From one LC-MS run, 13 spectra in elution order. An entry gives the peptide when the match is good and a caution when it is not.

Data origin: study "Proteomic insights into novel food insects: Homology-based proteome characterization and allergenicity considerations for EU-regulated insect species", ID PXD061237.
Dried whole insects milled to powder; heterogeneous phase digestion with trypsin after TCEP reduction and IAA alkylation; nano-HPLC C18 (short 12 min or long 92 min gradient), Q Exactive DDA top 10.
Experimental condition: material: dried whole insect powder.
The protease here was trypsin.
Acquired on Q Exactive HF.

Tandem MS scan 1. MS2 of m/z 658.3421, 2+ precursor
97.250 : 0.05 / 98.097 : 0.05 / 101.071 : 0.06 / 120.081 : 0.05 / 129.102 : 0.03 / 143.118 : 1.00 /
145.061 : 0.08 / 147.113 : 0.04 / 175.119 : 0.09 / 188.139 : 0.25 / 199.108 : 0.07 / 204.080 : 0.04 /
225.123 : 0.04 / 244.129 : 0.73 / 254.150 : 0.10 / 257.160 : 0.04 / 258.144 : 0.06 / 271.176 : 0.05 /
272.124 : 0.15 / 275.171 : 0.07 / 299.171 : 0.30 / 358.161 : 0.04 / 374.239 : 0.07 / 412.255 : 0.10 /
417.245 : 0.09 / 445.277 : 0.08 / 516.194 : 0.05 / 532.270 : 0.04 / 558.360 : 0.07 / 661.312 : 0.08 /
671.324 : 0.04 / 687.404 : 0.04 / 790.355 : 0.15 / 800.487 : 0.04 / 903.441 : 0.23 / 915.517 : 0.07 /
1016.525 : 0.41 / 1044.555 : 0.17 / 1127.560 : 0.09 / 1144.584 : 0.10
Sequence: [+57.0215]-DVEDLELAVQK
Match confidence: more likely than not, 65%
Could also be: nothing close
Ions assigned:
  147.113 y1
  275.171 y2
  374.239 y3
  445.277 y4
  558.360 y5
  687.404 y6
  800.487 y7
  915.517 y8
  1044.555 y9
  272.124 b2
  516.194 b4
  129.102 y1-H2O
  257.160 y2-H2O
  258.144 y2-NH3
  145.061 a1
  244.129 a2
  299.171 int AVQ
  358.161 int EDL
  412.255 int LAVQ
  101.071 immonium Q

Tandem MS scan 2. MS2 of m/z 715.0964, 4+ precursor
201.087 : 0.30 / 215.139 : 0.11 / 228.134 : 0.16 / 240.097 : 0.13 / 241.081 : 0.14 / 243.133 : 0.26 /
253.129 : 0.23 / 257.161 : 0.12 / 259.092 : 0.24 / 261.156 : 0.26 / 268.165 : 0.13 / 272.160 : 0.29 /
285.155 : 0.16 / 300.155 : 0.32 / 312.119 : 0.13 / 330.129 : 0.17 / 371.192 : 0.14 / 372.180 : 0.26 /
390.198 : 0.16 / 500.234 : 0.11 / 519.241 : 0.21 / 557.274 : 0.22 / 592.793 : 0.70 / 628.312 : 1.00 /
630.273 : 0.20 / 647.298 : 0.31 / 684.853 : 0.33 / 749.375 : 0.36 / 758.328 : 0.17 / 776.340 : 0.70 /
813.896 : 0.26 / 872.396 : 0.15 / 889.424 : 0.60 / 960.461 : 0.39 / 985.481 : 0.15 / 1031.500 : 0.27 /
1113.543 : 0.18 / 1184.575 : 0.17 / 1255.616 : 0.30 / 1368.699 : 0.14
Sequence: LE[+57.0215]AEKDELQAALEEAEAALEQEENK
Match confidence: less likely, 25%
Could also be: [+57.0215]-LEAEKDELQAALEEAEAALEQEENK - less likely, 25%
The doubt is over which residue is modified.
Ions assigned (first sequence):
  261.156 y2
  390.198 y3
  519.241 y4
  647.298 y5
  776.340 y6
  889.424 y7
  960.461 y8
  1031.500 y9
  300.155 b2
  371.192 b3
  500.234 b4
  372.180 b6 2+
  872.396 b7
  985.481 b8
  1113.543 b9
  557.274 b9 2+
  1184.575 b10
  592.793 b10 2+
  1255.616 b11
  628.312 b11 2+
  1368.699 b12
  684.853 b12 2+
  749.375 b13 2+
  813.896 b14 2+
  630.273 y5-NH3
  758.328 y6-H2O
  272.160 a2
  201.087 int AE
  215.139 int EL-CO
  241.081 int EE-H2O
  243.133 int EL
  259.092 int EE
  312.119 int EEA-H2O
  330.129 int EEA

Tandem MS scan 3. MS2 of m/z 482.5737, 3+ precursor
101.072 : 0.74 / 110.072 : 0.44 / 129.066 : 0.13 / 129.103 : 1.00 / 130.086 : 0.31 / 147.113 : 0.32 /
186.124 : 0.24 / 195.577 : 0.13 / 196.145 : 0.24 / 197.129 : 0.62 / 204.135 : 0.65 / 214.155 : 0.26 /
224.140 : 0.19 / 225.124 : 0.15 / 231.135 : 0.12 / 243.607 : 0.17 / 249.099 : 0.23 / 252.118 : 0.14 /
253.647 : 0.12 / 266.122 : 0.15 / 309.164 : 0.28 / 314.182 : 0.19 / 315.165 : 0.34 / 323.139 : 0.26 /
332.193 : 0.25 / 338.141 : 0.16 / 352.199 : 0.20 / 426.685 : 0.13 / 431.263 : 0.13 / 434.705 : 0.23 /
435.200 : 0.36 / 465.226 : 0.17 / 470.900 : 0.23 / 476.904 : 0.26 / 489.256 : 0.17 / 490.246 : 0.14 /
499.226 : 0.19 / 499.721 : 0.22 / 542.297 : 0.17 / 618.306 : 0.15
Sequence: QLQHQLNEVQGK, carrying an aluminium ion in place of three protons (+23.958 Da) at an undetermined site
Match confidence: about even, 40%
Could also be: nothing close
Ions assigned:
  147.113 y1
  204.135 y2
  332.193 y3
  431.263 y4
  129.103 y1-H2O
  130.086 y1-NH3
  186.124 y2-H2O
  314.182 y3-H2O
  315.165 y3-NH3
  224.140 b2-H2O
  225.124 b2-NH3
  352.199 b3-H2O
  489.256 b4-H2O
  490.246 b4-NH3
  618.306 b5-NH3
  309.164 b5-H2O 2+
  499.226 b8-H2O 2+
  499.721 b8-NH3 2+
  101.072 a1
  214.155 a2
  476.904 precursor-NH3 3+
  266.122 int QH
  110.072 immonium H

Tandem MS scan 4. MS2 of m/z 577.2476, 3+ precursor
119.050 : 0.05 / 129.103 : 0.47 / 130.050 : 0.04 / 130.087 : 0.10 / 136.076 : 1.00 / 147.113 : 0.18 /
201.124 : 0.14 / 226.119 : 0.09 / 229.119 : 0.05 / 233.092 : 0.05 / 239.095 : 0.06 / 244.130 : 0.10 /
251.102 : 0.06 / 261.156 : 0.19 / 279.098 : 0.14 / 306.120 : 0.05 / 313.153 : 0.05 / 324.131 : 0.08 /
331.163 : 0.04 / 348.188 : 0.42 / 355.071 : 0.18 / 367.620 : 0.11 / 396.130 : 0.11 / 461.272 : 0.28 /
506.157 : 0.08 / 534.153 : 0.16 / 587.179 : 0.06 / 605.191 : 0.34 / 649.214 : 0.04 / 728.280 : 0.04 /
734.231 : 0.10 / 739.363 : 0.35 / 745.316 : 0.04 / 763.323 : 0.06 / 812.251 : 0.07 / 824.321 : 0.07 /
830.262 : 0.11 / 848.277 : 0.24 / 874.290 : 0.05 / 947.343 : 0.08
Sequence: GEHTEAEGGVYDISNK and an aluminium ion in place of three protons (+23.958 Da), position not fixed by the fragments
Match confidence: about even, 40%
Could also be: nothing close
Ions assigned:
  147.113 y1
  261.156 y2
  348.188 y3
  461.272 y4
  739.363 y6
  324.131 b3
  129.103 y1-H2O
  130.087 y1-NH3
  244.130 y2-NH3
  331.163 y3-NH3
  763.323 y14-H2O 2+
  306.120 b3-H2O
  874.290 b9-H2O
  201.124 int IS
  229.119 int DI
  251.102 int YD-CO
  279.098 int YD
  136.076 immonium Y

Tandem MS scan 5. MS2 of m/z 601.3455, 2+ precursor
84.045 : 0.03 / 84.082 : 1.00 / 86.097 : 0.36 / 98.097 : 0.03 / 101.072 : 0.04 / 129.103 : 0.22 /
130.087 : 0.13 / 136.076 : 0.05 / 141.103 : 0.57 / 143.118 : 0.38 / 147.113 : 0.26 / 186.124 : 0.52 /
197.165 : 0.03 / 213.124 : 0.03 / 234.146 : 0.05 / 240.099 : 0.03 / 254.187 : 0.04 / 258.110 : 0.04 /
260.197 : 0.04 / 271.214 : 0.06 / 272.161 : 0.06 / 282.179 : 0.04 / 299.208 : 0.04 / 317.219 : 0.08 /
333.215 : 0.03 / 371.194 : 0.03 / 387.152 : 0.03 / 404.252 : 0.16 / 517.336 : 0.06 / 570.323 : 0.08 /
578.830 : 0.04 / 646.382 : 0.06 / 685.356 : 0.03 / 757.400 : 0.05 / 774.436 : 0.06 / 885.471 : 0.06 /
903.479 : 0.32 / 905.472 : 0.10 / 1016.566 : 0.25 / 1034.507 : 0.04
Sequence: [+57.0215]-KLEQEISGLK
Match confidence: highly likely, 85%
Could also be: K[+57.0215]LEQEISGLK - less likely, 5%
The doubt is over which residue is modified.
Calculated mass: 1200.6714 Da
Intensity explained: 71%
Ions assigned (first sequence):
  147.113 y1
  260.197 y2
  317.219 y3
  404.252 y4
  517.336 y5
  646.382 y6
  774.436 y7
  903.479 y8
  1016.566 y9
  186.124 b1
  299.208 b2
  685.356 b5
  885.471 b7
  129.103 y1-H2O
  130.087 y1-NH3
  282.179 b2-NH3
  271.214 a2
  240.099 int EQ-H2O
  258.110 int EQ
  371.194 int LEQ
  387.152 int EQE
  84.045 immonium E-H2O
  84.082 immonium K-NH3
  86.097 immonium L/I
  101.072 immonium Q

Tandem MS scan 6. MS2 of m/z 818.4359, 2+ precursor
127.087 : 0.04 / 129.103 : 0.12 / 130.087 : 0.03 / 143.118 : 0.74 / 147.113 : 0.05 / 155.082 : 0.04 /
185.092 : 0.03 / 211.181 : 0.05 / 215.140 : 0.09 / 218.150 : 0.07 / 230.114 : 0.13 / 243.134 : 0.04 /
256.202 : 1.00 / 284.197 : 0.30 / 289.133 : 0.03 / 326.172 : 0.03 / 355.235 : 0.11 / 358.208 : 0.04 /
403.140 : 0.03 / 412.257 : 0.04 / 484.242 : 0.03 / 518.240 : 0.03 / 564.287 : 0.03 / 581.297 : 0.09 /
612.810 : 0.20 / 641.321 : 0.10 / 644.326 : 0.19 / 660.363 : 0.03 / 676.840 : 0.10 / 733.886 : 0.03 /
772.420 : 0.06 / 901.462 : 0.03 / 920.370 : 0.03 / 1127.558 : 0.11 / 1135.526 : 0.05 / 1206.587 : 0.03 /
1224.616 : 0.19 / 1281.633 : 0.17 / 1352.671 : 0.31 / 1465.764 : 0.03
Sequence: [+57.0215]-LIAGPPEEKPAEEAK
Match confidence: more likely than not, 80%
Could also be: nothing close
Ions assigned:
  147.113 y1
  218.150 y2
  644.326 y6
  772.420 y7
  901.462 y8
  1127.558 y10
  564.287 y10 2+
  1224.616 y11
  612.810 y11 2+
  1281.633 y12
  641.321 y12 2+
  1352.671 y13
  676.840 y13 2+
  1465.764 y14
  284.197 b2
  355.235 b3
  412.257 b4
  129.103 y1-H2O
  130.087 y1-NH3
  143.118 a1
  256.202 a2
  127.087 int GP-CO
  155.082 int GP
  484.242 int PEEK
  581.297 int PPEEK

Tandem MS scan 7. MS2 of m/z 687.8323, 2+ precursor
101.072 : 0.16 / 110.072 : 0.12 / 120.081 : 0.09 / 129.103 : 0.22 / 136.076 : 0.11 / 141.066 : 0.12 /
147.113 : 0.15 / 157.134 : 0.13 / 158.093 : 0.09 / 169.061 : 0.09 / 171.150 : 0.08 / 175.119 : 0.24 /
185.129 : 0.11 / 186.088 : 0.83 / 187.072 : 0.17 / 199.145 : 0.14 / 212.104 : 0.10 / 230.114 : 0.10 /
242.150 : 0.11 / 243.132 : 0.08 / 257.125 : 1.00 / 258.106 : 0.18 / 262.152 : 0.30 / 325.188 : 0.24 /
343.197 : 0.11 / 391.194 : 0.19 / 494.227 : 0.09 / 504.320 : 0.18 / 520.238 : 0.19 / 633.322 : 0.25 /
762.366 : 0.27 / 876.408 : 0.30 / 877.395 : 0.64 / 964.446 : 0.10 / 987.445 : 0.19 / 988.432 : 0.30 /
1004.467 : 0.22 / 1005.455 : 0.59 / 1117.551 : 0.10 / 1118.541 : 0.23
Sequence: ANALQN[+0.9840]ELEESR
Match confidence: highly likely, 90%
Could also be: ANALQ[+0.9840]NELEESR - less likely, 5%
The doubt is over which residue is modified.
Calculated mass: 1373.6423 Da
Intensity explained: 67%
Ions assigned (first sequence):
  175.119 y1
  262.152 y2
  391.194 y3
  520.238 y4
  633.322 y5
  762.366 y6
  877.395 y7
  1005.455 y8
  1118.541 y9
  186.088 b2
  257.125 b3
  987.445 y8-H2O
  988.432 y8-NH3
  494.227 y8-H2O 2+
  169.061 b2-NH3
  158.093 a2
  157.134 int AL-CO
  185.129 int AL
  242.150 int LQ
  101.072 immonium Q

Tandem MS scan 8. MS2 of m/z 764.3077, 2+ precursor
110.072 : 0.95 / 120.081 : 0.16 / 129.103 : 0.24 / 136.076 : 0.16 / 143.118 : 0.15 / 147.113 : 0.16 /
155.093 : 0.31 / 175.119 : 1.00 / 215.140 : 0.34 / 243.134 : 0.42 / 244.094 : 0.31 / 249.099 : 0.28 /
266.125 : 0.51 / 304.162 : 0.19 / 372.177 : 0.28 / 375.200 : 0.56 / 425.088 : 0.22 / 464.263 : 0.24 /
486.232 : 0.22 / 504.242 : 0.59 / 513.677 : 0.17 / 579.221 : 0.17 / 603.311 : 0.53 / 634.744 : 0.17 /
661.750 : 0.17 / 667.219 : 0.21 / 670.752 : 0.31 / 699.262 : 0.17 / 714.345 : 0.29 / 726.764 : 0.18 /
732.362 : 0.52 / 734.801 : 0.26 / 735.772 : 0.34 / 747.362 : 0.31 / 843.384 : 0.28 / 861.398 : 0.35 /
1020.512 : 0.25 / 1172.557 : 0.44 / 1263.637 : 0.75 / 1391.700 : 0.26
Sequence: IEELEEEVEAER + an iron(III) ion in place of three protons (+52.911 Da) (site open)
Match confidence: highly likely, 90%
Could also be: nothing close
Ions assigned:
  175.119 y1
  304.162 y2
  375.200 y3
  504.242 y4
  603.311 y5
  861.398 y7
  243.134 b2
  425.088 b3
  667.219 b5
  486.232 y4-H2O
  714.345 y6-H2O
  843.384 y7-H2O
  215.140 a2
  372.177 int LEE

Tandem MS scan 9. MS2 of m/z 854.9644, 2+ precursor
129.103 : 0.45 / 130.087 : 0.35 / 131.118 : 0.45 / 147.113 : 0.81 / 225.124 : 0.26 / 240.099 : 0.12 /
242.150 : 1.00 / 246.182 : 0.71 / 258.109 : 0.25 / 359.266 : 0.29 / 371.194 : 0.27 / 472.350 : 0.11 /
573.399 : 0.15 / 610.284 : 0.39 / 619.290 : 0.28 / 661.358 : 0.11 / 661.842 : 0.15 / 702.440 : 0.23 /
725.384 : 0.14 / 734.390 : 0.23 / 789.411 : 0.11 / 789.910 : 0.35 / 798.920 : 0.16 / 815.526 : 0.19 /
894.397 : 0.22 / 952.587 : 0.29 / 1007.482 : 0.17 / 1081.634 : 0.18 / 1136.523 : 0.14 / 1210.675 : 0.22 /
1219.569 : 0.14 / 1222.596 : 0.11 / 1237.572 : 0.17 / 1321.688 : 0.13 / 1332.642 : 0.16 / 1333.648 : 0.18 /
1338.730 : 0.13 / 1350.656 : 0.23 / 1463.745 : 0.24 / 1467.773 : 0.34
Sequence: [+57.0215]-ITEQEEHIEALLVK
Match confidence: less likely, 20%
Could also be: ITEQEEH[+57.0215]IEALLVK - less likely, 10%
The doubt is over which residue is modified.
Ions assigned (first sequence):
  147.113 y1
  246.182 y2
  359.266 y3
  472.350 y4
  1237.572 b10
  619.290 b10 2+
  1350.656 b11
  1463.745 b12
  129.103 y1-H2O
  130.087 y1-NH3
  1219.569 b10-H2O
  610.284 b10-H2O 2+
  1332.642 b11-H2O
  1333.648 b11-H2O isotope

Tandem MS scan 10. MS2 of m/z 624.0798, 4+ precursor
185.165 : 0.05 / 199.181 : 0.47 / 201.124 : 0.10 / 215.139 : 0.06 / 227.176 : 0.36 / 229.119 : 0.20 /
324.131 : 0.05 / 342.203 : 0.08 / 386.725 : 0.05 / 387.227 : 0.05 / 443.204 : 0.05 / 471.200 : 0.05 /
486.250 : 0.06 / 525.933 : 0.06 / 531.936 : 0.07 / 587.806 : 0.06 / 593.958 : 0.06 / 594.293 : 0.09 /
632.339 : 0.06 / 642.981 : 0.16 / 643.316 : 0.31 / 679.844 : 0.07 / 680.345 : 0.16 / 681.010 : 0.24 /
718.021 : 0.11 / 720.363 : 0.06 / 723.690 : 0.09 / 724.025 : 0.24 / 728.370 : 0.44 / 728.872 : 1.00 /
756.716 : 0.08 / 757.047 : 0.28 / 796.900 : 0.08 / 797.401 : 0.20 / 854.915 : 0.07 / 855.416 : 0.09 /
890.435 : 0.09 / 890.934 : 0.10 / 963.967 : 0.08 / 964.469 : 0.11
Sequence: LLVEIFADHPGQSGGAEAAGGGK[+42.0470]GGR
Match confidence: less likely, 35%
Could also be: nothing close
Ions assigned:
  386.725 y9 2+
  679.844 y16 2+
  728.370 y17 2+
  680.345 y22 3+
  227.176 b2
  199.181 a2
  324.131 int ADH
  342.203 int LVE
  471.200 int FADH
  387.227 y9 2+ isotope

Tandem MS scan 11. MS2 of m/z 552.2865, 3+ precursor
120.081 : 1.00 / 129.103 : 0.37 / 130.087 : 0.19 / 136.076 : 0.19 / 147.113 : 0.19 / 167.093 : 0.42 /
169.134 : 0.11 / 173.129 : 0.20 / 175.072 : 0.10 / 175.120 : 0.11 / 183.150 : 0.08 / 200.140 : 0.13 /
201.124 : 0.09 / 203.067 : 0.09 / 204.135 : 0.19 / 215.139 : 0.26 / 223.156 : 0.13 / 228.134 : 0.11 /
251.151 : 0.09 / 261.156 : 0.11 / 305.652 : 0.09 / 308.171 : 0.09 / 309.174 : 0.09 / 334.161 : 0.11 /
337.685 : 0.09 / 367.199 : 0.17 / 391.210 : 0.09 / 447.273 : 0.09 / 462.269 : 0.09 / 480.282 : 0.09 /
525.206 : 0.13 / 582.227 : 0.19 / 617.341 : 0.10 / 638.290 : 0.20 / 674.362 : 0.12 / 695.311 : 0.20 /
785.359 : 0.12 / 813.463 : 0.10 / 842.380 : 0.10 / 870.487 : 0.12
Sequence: DSAHNLFPVH[+57.0215]IYGK
Match confidence: about even, 40%
Could also be: DSAH[+57.0215]NLFPVHIYGK - less likely, 25%
The doubt is over which residue is modified.
Ions assigned (first sequence):
  147.113 y1
  204.135 y2
  367.199 y3
  480.282 y4
  674.362 y5
  337.685 y5 2+
  870.487 y7
  203.067 b2
  525.206 b5
  638.290 b6
  785.359 b7
  129.103 y1-H2O
  130.087 y1-NH3
  462.269 y4-H2O
  175.072 a2
  200.140 int NL-CO
  228.134 int NL
  308.171 int H[+57.0215]I
  391.210 int PVH[+57.0215]
  120.081 immonium F
  136.076 immonium Y

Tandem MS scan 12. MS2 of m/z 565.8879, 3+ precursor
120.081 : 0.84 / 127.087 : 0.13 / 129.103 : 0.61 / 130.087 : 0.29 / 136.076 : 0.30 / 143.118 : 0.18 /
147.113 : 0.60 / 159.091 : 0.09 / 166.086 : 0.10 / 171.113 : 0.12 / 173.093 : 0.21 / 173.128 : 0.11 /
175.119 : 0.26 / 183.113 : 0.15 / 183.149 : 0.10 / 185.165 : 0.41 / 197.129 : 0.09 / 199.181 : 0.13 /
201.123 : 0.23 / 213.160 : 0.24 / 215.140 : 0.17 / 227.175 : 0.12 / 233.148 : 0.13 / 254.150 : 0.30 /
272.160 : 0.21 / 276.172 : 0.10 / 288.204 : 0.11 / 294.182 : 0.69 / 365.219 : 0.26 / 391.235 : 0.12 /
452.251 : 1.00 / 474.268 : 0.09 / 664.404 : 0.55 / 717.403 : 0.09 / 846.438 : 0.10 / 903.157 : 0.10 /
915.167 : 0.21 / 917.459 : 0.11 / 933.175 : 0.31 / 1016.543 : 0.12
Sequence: MSGGSDDDDVVISAFK with an iron(III) ion in place of three protons (+52.911 Da) (unlocalised)
Match confidence: about even, 40%
Could also be: nothing close
Ions assigned:
  147.113 y1
  294.182 y2
  365.219 y3
  183.113 y3 2+
  452.251 y4
  664.404 y6
  933.175 b9
  129.103 y1-H2O
  130.087 y1-NH3
  276.172 y2-H2O
  915.167 b9-H2O
  173.128 int IS-CO
  185.165 int VI-CO
  201.123 int IS
  213.160 int VI
  254.150 int ISA-H2O
  272.160 int ISA
  120.081 immonium F

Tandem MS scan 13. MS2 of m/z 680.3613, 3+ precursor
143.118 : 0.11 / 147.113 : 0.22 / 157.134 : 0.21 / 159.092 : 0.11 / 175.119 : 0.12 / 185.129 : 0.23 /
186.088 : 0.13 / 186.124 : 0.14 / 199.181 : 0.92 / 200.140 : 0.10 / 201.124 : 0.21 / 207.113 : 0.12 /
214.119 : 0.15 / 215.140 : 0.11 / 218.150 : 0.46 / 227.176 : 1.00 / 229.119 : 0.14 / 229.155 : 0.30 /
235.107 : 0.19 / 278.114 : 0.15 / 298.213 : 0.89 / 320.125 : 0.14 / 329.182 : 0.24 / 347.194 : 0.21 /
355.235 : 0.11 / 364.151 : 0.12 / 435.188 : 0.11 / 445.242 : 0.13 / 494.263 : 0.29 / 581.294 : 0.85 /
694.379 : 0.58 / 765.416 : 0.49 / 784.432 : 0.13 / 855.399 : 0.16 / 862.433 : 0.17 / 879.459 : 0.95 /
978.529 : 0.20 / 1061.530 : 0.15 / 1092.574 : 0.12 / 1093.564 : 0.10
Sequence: LLALGSGN[+0.9840]GYNVNALSFEAK
Match confidence: more likely than not, 70%
Could also be: LLALGSGNGYNVNALSFEAK as its M+1 isotope - less likely, 15%
The extra dalton could be deamidation or an isotope peak.
Ions assigned (first sequence):
  147.113 y1
  218.150 y2
  347.194 y3
  494.263 y4
  581.294 y5
  694.379 y6
  765.416 y7
  879.459 y8
  978.529 y9
  1092.574 y10
  227.176 b2
  298.213 b3
  1061.530 b11
  200.140 y2-H2O
  201.124 y2-NH3
  329.182 y3-H2O
  862.433 y8-NH3
  199.181 a2
  157.134 int LA-CO
  185.129 int LA
  186.088 int NA
  186.124 int NV-CO
  207.113 int SF-CO
  214.119 int NV
  235.107 int SF
  278.114 int YN
  355.235 int LALG
  364.151 int SFE
  435.188 int SFEA